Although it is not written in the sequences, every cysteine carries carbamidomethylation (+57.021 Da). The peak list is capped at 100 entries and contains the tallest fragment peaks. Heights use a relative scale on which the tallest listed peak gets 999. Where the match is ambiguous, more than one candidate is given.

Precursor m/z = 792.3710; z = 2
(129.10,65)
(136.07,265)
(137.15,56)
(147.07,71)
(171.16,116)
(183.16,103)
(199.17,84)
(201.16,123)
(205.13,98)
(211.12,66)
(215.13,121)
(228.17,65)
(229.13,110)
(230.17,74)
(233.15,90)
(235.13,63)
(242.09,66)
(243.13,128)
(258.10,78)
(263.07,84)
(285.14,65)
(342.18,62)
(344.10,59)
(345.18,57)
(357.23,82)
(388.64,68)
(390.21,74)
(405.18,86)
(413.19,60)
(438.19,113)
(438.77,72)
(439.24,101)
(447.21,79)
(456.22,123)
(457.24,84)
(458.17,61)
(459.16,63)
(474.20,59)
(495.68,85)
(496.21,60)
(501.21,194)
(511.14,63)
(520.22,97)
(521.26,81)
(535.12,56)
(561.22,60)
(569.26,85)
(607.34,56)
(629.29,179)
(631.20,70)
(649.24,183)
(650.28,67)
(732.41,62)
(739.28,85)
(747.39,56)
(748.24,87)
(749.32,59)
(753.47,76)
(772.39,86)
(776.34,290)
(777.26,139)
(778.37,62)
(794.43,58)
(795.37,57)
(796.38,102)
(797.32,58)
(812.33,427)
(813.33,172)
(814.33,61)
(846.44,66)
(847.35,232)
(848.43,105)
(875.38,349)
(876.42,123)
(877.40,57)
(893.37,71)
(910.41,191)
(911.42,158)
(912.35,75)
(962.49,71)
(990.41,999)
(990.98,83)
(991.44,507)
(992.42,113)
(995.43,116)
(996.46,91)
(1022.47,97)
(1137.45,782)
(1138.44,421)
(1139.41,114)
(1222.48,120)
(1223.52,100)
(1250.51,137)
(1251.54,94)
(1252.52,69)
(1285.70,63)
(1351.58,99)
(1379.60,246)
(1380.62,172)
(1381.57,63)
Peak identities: 205.13 y2 | 447.21 y4 | 501.21 b4 | 629.29 b5 | 776.34 b6 | 875.38 b7 | 438.19 b7^2+ | 990.41 b8 | 495.68 b8^2+ | 1137.45 b9 | 569.26 b9^2+ | 1250.51 b10 | 1379.60 b11 | 847.35 a7 | 962.49 a8 | 1351.58 a11 | 777.26 b6 isotope | 876.42 b7 isotope | 1138.44 b9 isotope | 1251.54 b10 isotope | 1380.62 b11 isotope
What it could be: {"DRNDQFVDFIEVS": "99%"}
Mods: none
Chemical formula: C69H102N18O25
Matched intensity: 40%
Bonds covered: 8 of 12
Species: Trichodesmium erythraeum

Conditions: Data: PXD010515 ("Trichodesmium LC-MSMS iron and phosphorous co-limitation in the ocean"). The material is from Trichodesmium erythraeum IMS101. The sample: strain: IMS101. Enzyme used for proteolysis: trypsin. MS instrument: Orbitrap Fusion. The fragment scans are low resolution (about ±0.5 m/z).